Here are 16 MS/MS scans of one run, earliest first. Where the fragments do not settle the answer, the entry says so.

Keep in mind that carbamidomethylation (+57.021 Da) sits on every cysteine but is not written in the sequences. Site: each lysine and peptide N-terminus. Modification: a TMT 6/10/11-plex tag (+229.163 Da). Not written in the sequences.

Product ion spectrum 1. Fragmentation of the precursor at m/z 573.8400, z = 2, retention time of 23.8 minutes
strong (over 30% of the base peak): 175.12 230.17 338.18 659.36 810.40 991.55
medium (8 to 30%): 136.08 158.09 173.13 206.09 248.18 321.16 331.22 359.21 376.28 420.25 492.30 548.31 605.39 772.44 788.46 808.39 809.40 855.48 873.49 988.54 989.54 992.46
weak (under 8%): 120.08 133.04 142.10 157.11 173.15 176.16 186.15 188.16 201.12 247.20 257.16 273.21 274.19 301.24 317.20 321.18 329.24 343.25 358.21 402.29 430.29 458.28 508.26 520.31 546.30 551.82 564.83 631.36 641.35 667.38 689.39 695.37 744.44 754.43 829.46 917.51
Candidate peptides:
1. EVNSLTVR 90%
Share of listed intensity explained: 41%
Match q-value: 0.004
Source protein: Hemocyanin type 2 (A0A7R6MNQ8)
Measured neutral mass: 1145.665 Da
Fragment ions:
mz,ion
157.11,y1-18
158.09,y1-17
175.12,y1
230.17,cleaved tag
257.16,y2-17
274.19,y2
331.22,a1
358.21,y3-17
359.21,b1
430.29,a2
458.28,b2
564.83,precursor-18^2
631.36,a4
641.35,b4-18
659.36,b4
689.39,y6
744.44,a5
754.43,b5-18
772.44,b5
788.46,y7
855.48,b6-18
873.49,b6

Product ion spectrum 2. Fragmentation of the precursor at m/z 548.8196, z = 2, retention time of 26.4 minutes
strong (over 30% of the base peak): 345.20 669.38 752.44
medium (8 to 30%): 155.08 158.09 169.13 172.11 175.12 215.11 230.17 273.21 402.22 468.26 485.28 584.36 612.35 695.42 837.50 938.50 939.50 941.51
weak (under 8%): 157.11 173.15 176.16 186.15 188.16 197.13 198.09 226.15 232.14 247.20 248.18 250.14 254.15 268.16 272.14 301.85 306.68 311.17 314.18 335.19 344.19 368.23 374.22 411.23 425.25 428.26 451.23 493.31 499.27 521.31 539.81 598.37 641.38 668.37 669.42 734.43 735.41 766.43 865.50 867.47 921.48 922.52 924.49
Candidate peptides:
1. DGPLGPVGR 99%
Share of listed intensity explained: 74%
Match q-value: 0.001
Source protein: Type I collagen (A0A3G1ZIU1)
Measured neutral mass: 1095.625 Da
Fragment ions:
mz,ion
155.08,internal GP
157.11,y1-18
158.09,y1-17
169.13,internal PV-28
175.12,y1
197.13,internal PV
215.11,y2-17
230.17,cleaved tag
232.14,y2
254.15,internal GPV
268.16,internal GPL
311.17,internal GPVG
314.18,y3-17
345.20,b1
374.22,a2
402.22,b2
411.23,y4-17
428.26,y4
468.26,y5-17
485.28,y5
499.27,b3
521.31,internal PLGPVG
539.81,precursor-18^2
584.36,a4
598.37,y6
612.35,b4
641.38,a5
669.38,b5
695.42,y7
735.41,y8-17
752.44,y8
766.43,b6
837.50,a7
865.50,b7
922.52,b8

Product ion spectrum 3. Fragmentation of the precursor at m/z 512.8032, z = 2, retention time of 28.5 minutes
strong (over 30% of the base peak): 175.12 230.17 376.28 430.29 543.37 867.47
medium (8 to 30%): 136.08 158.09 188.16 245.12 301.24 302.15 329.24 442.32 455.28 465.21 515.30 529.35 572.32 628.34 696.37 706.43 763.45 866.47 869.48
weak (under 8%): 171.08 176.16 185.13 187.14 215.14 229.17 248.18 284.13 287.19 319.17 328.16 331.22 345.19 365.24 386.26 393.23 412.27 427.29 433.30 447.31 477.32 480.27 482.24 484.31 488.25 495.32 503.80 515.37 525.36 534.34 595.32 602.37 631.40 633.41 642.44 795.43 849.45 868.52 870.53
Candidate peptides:
1. VISYASR 40%
2. another sequence or form 60%
Measured neutral mass: 1023.592 Da
Fragment ions:
mz,ion
136.08,immonium Y
158.09,y1-17
175.12,y1
230.17,cleaved tag
245.12,y2-17
301.24,a1
329.24,b1
442.32,b2
503.80,precursor-18^2
529.35,b3
696.37,y6
763.45,b5

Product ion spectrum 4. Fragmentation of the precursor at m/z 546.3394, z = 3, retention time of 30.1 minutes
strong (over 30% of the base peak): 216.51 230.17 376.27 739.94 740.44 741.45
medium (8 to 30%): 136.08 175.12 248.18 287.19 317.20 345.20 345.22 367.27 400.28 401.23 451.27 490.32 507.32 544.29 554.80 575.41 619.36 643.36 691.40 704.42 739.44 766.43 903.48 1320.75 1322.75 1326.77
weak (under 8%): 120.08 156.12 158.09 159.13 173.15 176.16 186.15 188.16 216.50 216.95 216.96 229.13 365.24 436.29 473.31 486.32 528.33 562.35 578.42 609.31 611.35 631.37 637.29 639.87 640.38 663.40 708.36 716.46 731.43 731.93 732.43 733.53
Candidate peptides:
1. GNIKFENK 98%
Share of listed intensity explained: 28%
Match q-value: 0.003
Source protein: Hemocyanin type 2 (A0A7R6MNQ8)
Measured neutral mass: 1635.996 Da
Fragment ions:
mz,ion
120.08,immonium F
230.17,cleaved tag
287.19,b1
376.27,y1
401.23,b2
436.29,b4^2
486.32,a3
490.32,y2
562.35,y5^2
619.36,y3
631.37,b7^2
766.43,y4

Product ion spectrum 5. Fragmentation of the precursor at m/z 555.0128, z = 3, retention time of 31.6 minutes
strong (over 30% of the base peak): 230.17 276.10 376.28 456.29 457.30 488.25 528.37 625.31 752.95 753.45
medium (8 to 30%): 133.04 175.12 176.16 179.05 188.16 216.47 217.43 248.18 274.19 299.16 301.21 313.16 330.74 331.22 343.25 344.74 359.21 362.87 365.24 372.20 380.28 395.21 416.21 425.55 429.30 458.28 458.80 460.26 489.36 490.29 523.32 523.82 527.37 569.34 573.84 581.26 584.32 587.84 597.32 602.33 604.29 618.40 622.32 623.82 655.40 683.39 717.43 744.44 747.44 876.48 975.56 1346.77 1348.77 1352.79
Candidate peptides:
1. TKVEEELK 90%
Share of listed intensity explained: 23%
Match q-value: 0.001
Source protein: 14-3-3zeta (A0A977THL2)
Measured neutral mass: 1662.017 Da
Fragment ions:
mz,ion
230.17,cleaved tag
331.22,b1
344.74,b2^2
376.28,y1
458.80,b4^2
489.36,y2
523.32,b5^2
523.82,b5^2 iso1
587.84,b6^2
618.40,y3
747.44,y4
876.48,y5
975.56,y6

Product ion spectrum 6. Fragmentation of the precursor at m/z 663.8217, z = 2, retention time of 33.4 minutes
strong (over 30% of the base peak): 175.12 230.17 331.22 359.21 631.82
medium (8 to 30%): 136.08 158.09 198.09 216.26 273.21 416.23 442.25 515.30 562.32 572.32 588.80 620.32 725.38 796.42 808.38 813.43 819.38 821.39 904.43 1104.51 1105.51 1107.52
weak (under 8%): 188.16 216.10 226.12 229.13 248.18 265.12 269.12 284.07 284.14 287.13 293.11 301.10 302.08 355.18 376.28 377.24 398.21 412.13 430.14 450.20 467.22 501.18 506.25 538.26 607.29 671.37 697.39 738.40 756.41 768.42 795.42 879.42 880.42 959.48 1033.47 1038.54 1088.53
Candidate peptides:
1. EM[Oxidation]PWAYER 99%
Share of listed intensity explained: 53%
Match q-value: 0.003
Measured neutral mass: 1325.629 Da
Fragment ions:
mz,ion
136.08,immonium Y
158.09,y1-17
175.12,y1
230.17,cleaved tag
287.13,y2-17
331.22,a1
355.18,internal PWA
359.21,b1
442.25,b2-64
450.20,y3-17
467.22,y3
506.25,b2
538.26,y4
631.82,precursor-64^2
725.38,b4-64
796.42,b5-64
821.39,y6
904.43,y7-64
959.48,b6-64
1088.53,b7-64

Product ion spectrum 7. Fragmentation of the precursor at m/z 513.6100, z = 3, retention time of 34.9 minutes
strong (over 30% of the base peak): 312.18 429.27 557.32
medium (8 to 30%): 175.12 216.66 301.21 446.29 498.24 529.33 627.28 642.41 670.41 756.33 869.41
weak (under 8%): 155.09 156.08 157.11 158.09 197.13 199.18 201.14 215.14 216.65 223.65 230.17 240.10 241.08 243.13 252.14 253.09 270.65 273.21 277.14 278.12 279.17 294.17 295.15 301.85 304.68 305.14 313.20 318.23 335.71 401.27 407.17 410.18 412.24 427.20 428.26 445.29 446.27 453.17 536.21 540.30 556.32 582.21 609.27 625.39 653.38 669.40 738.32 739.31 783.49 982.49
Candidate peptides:
1. AQQLIEEADHR 99%
Share of listed intensity explained: 81%
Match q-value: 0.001
Source protein: Paramyosin (A0A286QYA2)
Measured neutral mass: 1537.808 Da
Fragment ions:
mz,ion
157.11,y1-18
158.09,y1-17
175.12,y1
215.14,internal IE-28
230.17,cleaved tag
243.13,internal IE
253.09,internal DH
273.21,a1
294.17,y2-18
295.15,y2-17
301.21,b1
305.14,y5-18^2
312.18,y2
401.27,a2
410.18,y3-17
412.24,b2-17
427.20,y3
429.27,b2
453.17,internal EADH
498.24,y4
529.33,a3
540.30,b3-17
557.32,b3
609.27,y5-18
627.28,y5
642.41,a4
653.38,b4-17
670.41,b4
738.32,y6-18
739.31,y6-17
756.33,y6
783.49,b5
869.41,y7
982.49,y8

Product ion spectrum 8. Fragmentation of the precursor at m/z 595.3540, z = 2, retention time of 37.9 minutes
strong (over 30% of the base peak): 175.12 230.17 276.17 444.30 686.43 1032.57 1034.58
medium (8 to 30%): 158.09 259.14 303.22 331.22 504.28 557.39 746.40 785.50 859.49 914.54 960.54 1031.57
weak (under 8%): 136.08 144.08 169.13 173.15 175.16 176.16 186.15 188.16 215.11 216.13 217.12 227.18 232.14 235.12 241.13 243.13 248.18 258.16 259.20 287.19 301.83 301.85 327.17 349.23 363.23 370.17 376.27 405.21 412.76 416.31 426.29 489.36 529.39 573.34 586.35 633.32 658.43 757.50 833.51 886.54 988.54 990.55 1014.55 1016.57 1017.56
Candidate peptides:
1. TLIEVETR 99%
Share of listed intensity explained: 70%
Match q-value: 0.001
Source protein: Paramyosin (A0A286QYA2)
Measured neutral mass: 1188.693 Da
Fragment ions:
mz,ion
158.09,y1-17
175.12,y1
227.18,internal LI
230.17,cleaved tag
243.13,internal IE
258.16,y2-18
259.14,y2-17
276.17,y2
303.22,a1
331.22,b1
405.21,y3
416.31,a2
426.29,b2-18
444.30,b2
504.28,y4
529.39,a3
557.39,b3
586.35,precursor-18^2
633.32,y5
658.43,a4
686.43,b4
746.40,y6
757.50,a5
785.50,b5
859.49,y7
886.54,a6
914.54,b6

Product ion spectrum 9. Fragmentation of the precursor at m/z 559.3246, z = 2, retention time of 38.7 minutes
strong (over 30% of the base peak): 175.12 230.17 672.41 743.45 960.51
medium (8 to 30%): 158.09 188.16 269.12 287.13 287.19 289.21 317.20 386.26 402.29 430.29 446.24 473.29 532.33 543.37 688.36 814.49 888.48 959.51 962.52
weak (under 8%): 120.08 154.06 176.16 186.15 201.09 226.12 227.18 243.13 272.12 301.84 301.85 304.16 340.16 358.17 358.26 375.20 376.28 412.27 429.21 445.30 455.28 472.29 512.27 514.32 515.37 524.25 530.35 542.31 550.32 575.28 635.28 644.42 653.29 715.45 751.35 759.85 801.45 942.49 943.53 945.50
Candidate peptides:
1. SLLEAAER 99%
Share of listed intensity explained: 62%
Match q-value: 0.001
Source protein: Paramyosin (A0A286QYA2)
Measured neutral mass: 1116.635 Da
Fragment ions:
mz,ion
158.09,y1-17
175.12,y1
201.09,internal EA
227.18,internal LL
230.17,cleaved tag
243.13,internal LE
272.12,internal EAA
287.13,y2-17
289.21,a1
304.16,y2
317.20,b1
358.17,y3-17
375.20,y3
402.29,a2
412.27,b2-18
429.21,y4-17
430.29,b2
446.24,y4
515.37,a3
543.37,b3
550.32,precursor-18^2
575.28,y5
644.42,a4
672.41,b4
688.36,y6
715.45,a5
743.45,b5
801.45,y7
814.49,b6
943.53,b7

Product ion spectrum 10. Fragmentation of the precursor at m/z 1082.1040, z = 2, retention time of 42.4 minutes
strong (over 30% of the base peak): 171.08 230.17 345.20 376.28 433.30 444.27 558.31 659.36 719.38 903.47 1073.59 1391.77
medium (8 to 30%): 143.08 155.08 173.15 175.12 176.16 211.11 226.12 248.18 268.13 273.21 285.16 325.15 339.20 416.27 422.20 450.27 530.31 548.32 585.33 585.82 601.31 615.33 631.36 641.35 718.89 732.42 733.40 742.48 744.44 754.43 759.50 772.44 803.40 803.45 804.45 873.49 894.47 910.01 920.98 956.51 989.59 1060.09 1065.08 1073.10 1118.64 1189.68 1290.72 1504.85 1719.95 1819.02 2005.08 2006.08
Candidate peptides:
1. DVNTLTTAETENLRK 99%
Share of listed intensity explained: 55%
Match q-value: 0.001
Measured neutral mass: 2162.193 Da
Fragment ions:
mz,ion
230.17,cleaved tag
345.20,b1
376.28,y1
416.27,a2
444.27,b2
530.31,a3
558.31,b3
631.36,a4
641.35,b4-18
659.36,b4
742.48,y4-17
744.44,a5
754.43,b5-18
759.50,y4
772.44,b5
803.45,y12^2
873.49,b6
894.47,b14^2
910.01,y14^2
989.59,y6
1073.10,precursor-18^2
1073.59,precursor-17^2
1118.64,y7
1189.68,y8
1290.72,y9
1391.77,y10
1504.85,y11
1719.95,y13
1819.02,y14

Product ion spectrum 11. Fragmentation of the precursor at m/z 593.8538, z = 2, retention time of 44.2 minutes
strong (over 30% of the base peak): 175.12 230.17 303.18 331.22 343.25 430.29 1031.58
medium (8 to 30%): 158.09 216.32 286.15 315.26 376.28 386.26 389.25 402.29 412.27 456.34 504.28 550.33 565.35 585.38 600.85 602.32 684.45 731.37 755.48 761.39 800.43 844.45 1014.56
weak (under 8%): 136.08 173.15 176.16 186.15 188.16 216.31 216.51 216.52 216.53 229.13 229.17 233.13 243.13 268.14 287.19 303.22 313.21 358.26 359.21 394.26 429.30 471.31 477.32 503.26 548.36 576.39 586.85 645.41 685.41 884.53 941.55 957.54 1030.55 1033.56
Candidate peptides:
1. IIEVAEGAR 99%
Share of listed intensity explained: 44%
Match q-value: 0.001
Source protein: Vitellogenin (Vg, A9ZQ48)
Measured neutral mass: 1185.693 Da
Fragment ions:
mz,ion
158.09,y1-17
175.12,y1
229.13,y2-17
230.17,cleaved tag
286.15,y3-17
303.18,y3
315.26,a1
343.25,b1
456.34,b2
503.26,y5
585.38,b3
602.32,y6
684.45,b4
731.37,y7
755.48,b5
844.45,y8
884.53,b6
941.55,b7

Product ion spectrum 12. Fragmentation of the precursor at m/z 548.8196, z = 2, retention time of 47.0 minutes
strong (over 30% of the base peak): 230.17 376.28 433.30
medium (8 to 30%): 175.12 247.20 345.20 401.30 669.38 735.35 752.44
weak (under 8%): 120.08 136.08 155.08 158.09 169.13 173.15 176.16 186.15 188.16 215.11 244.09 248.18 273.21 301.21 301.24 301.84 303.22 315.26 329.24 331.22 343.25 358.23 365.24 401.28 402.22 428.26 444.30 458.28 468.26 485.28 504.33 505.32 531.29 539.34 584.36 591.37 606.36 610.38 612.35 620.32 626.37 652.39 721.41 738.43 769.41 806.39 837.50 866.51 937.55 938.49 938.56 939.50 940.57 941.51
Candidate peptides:
1. DGPLGPVGR 75%
2. another sequence or form 25%
Measured neutral mass: 1095.625 Da
Fragment ions:
mz,ion
158.09,y1-17
175.12,y1
215.11,y2-17
230.17,cleaved tag
345.20,b1
402.22,b2
428.26,y4
468.26,y5-17
485.28,y5
584.36,a4
612.35,b4
669.38,b5
752.44,y8

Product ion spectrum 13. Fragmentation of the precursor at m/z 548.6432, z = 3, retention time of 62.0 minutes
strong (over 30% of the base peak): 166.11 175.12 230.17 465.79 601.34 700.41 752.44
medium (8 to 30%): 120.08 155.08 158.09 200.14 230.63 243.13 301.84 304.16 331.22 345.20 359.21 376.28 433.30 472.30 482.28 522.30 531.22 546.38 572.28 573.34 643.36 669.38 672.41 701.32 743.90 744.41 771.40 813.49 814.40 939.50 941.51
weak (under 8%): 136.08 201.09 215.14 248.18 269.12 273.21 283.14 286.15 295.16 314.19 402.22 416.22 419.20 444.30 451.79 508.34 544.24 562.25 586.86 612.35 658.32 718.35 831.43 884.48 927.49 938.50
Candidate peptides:
1. ELEVLLEEERR 99%
Share of listed intensity explained: 60%
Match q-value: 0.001
Source protein: Paramyosin (A0A286QYA2)
Measured neutral mass: 1642.908 Da
Fragment ions:
mz,ion
158.09,y1-17
166.11,y2^2
175.12,y1
215.14,internal LE-28
230.17,cleaved tag
230.63,y3^2
243.13,internal LE
286.15,y4-18^2
295.16,y4^2
314.19,y2-17
331.22,y2
359.21,b1
416.22,y6^2
444.30,a2
472.30,b2
522.30,y8^2
544.24,internal EEER
572.28,y4-17
573.34,a3
601.34,b3
643.36,y10^2
672.41,a4
700.41,b4
701.32,y5-17
718.35,y5
813.49,b5
814.40,y6-17
831.43,y6
927.49,y7-17

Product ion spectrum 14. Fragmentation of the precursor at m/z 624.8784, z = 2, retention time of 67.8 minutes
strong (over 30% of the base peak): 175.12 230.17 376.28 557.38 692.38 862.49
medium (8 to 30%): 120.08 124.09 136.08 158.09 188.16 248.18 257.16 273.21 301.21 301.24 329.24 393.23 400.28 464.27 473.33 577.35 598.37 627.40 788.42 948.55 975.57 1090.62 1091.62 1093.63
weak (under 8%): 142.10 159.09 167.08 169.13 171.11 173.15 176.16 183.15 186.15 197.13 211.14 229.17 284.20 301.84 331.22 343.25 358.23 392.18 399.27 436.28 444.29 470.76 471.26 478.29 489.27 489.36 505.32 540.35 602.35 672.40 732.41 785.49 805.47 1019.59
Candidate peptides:
1. AYLDIGLVR 99%
Share of listed intensity explained: 58%
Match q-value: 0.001
Source protein: Ribosomal protein L5 (RPL5, R9QMV8)
Measured neutral mass: 1247.742 Da
Fragment ions:
mz,ion
136.08,immonium Y
158.09,y1-17
171.11,internal IG
175.12,y1
230.17,cleaved tag
257.16,y2-17
273.21,a1
284.20,internal IGL
301.21,b1
392.18,internal YLD
436.28,a2
444.29,y4
464.27,b2
540.35,y5-17
557.38,y5
577.35,b3
672.40,y6
692.38,b4
785.49,y7
805.47,b5
862.49,b6
948.55,y8
975.57,b7

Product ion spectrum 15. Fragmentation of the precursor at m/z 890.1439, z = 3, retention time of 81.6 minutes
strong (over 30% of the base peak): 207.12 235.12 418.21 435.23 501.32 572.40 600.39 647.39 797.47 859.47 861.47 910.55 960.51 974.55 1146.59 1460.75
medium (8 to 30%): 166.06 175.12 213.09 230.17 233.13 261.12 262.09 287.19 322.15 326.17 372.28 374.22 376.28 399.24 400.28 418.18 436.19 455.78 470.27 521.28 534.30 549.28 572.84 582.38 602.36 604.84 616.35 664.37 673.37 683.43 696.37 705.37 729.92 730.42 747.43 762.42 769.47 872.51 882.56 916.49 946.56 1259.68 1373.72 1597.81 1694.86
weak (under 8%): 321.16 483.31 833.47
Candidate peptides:
1. GITVM[Oxidation]NLPHSNIWTPDIVPYR 99%
Share of listed intensity explained: 85%
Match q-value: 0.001
Source protein: Acetylcholine binding protein 2 (B3SNJ8)
Measured neutral mass: 2667.410 Da
Fragment ions:
mz,ion
175.12,y1
207.12,internal PH-28
213.09,internal PD
230.17,cleaved tag
233.13,internal PY-28
235.12,internal PH
261.12,internal PY
262.09,internal M[Oxidation]N
287.19,b1
321.16,y2-17
322.15,internal PHS
326.17,internal PDI
372.28,a2
400.28,b2
418.21,y3-17
435.23,y3
436.19,internal PHSN
483.31,b3-18
501.32,b3
534.30,y4
549.28,internal PHSNI
572.40,a4
582.38,b4-18
600.39,b4
604.84,b9^2
647.39,y5
683.43,b5-64
696.37,b11-18^2
705.37,b11^2
747.43,b5
762.42,y6
797.47,b6-64
833.47,a6
859.47,y7
861.47,b6
910.55,b7-64
946.56,a7
960.51,y8
974.55,b7
1146.59,y9
1259.68,y10
1373.72,y11
1460.75,y12
1597.81,y13
1694.86,y14

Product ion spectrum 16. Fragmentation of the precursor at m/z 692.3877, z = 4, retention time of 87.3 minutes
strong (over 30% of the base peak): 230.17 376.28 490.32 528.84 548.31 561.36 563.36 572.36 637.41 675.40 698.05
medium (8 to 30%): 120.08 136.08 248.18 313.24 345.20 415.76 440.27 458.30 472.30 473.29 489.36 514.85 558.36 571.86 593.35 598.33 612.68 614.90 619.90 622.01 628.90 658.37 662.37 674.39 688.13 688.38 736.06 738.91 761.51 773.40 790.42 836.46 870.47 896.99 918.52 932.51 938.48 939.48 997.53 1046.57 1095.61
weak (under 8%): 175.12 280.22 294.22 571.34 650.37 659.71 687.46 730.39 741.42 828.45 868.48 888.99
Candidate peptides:
1. KYETDIRELEGALDNANK 99%
Share of listed intensity explained: 57%
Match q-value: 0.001
Source protein: Paramyosin (A0A286QYA2)
Measured neutral mass: 2765.522 Da
Fragment ions:
mz,ion
136.08,immonium Y
230.17,cleaved tag
294.22,b1^2
376.28,y1
440.27,b3^2
473.29,y2-17
490.32,y2
548.31,b5^2
561.36,y3
598.33,b11^3
622.01,b12^3
658.37,y4-17
659.71,b13^3
674.39,b7-17^2
675.40,y4
688.13,precursor-17^4
688.38,precursor-17^4 iso1
698.05,b14^3
736.06,b15^3
738.91,b8-17^2
773.40,y5-17
790.42,y5
836.46,y13^2
868.48,b10^2
896.99,b11^2
932.51,b12^2
1046.57,b14^2
1095.61,b5

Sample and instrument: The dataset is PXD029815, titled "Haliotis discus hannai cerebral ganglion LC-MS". Sample from Haliotis discus hannai. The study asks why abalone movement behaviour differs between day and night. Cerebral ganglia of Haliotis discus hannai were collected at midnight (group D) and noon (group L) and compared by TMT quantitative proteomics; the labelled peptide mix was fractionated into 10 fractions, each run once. Recorded for this sample: run type: fraction series; material: cerebral ganglion; time of day: 00:00 (group D) and 12:00 (group L) mixed in TMT set. Digested with trypsin. Run on LTQ FT, fragmented with HCD.